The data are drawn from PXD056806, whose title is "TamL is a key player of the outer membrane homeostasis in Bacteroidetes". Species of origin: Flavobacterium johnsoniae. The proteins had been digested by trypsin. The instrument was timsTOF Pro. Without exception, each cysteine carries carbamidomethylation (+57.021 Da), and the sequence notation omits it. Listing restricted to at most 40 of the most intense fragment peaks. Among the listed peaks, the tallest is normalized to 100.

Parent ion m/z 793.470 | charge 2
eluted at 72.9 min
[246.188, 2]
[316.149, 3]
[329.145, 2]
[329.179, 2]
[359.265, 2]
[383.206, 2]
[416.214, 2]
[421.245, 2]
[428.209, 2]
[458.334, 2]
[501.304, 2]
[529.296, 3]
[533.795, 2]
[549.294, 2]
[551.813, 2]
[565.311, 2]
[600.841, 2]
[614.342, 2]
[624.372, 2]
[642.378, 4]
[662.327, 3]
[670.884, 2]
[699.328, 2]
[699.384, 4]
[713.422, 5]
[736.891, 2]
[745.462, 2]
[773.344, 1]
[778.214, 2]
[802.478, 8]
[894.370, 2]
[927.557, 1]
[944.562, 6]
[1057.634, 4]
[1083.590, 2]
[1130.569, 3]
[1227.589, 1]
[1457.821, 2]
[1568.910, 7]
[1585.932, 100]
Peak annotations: 359.27 [y3 +LVK] | 458.33 [y4 +V] | 745.46 [y6 +TW] | 802.48 [y7 +G] | 944.56 [y9 +AA] | 1057.63 [y10 +I] | 1457.82 [y14] | 329.18 [b3 +KAE] | 416.21 [b4 +S] | 529.30 [b5 +L] | 642.38 [b6 +I] | 713.42 [b7 +A] | 421.25 [b9^2+ +AG] | 614.34 [b12^2+ +TWV] | 670.88 [b13^2+ +L] | 624.37 [b6-H2O] | 501.30 [a5] | 1585.93 [precursor]
Top hit: KAESLIAAGTWVLVK
Match probability: 99%
Theoretical neutral mass: 1584.9239 Da
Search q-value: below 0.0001
From protein: Protein translocase subunit SecA (secA, A0A1M5JL05)
Residues: 1100-1114
Species: Flavobacterium johnsoniae
Stretches of unproven order: A2-E3, T10-W11, V14-K15